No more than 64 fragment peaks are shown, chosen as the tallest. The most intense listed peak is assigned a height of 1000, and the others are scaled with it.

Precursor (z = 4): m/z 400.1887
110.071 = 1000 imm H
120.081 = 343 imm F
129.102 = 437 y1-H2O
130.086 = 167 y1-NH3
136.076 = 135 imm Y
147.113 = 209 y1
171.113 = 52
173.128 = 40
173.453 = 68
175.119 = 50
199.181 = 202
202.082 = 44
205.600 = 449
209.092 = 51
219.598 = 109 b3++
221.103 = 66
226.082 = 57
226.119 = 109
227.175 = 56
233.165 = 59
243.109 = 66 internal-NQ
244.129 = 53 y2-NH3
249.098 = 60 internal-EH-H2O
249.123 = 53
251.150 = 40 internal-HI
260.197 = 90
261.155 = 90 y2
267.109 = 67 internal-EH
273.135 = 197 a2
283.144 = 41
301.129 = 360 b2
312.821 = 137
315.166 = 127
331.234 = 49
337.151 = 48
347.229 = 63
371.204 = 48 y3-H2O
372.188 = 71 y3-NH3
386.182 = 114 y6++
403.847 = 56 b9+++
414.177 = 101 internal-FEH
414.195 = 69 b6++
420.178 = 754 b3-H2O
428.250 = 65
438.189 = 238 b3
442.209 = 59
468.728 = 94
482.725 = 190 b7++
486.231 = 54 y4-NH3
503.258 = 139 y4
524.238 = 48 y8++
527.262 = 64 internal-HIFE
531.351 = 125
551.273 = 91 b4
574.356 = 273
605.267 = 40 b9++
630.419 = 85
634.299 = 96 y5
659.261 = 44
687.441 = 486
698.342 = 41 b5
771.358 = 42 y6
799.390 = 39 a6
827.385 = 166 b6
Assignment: HYHIFEHMNQNK - 99%
Mods: none
Molecular formula: C71H100N22O19S
Explained intensity: 65%
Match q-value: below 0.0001
Protein's organism: Sulfurospirillum multivorans
Order not fixed by the main ion series: H1-Y2

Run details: The study's record names Sulfurospirillum multivorans and Sulfurospirillum cavolei NBRC 109482. Sample details: material: cells; extract: crude extract, short SDS gel cleanup. Digestion enzyme: trypsin. Fragment spectra were generated by HCD and measured on Orbitrap Fusion.